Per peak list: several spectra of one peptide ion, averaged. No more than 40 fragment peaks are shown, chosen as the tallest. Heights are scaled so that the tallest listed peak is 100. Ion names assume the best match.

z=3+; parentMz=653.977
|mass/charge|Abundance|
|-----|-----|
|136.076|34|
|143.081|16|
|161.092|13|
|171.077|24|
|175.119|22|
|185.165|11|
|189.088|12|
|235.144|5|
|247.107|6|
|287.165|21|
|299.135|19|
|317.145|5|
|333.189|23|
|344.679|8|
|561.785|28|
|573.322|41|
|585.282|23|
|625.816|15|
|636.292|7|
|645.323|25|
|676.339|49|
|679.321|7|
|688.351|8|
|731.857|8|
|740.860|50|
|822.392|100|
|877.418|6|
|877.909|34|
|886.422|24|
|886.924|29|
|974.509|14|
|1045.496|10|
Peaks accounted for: Y immonium (136.076), a2 (161.092), b2-H2O (171.077), y1 (175.119), b2 (189.088), y5++ (287.165), b3-H2O (299.135), b3 (317.145), y6++ (344.679), y10++ (561.785), y5 (573.322), y11++ (625.816), y12++ (676.339), y6 (688.351), y13-H2O++ (731.857), y13++ (740.860), y14++ (822.392), y15-H2O++ (877.418), y15-NH3++ (877.909), y15++ (886.422), y15++ iso1 (886.924)
Assignment: STQYETQGYTIN(+0.98)NAGRR
Est. probability: 0.95
Modifications: deamidation on N12
Chemical formula: C81H126N26O31
Monoisotopic mass: 1958.9082 Da
Bond coverage: 9 of 16
Protein match: Hydrogenase-1 large chain (hyaB, P0ACD8)
Order not fixed by the main ion series: S1-T2, G8-I11, N13-R16

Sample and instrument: The analysed material came from Escherichia coli. Fragmentation mode: HCD.